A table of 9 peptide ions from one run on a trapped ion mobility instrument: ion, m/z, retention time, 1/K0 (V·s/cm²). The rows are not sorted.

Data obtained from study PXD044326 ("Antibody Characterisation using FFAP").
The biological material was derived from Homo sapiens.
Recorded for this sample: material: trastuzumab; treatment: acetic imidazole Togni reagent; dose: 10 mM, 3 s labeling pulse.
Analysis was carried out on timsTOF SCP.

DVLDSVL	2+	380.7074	36.2	0.758
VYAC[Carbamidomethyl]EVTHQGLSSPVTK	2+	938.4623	25.5	1.157
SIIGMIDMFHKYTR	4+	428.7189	42.1	0.770
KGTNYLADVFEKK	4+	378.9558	30.8	0.735
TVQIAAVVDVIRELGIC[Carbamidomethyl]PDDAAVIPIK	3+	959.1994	52.5	1.059
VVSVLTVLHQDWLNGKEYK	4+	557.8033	41.6	0.847
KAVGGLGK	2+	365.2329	7.8	0.749
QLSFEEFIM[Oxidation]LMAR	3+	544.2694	51.6	0.831
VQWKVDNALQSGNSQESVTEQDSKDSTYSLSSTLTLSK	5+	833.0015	35.6	1.043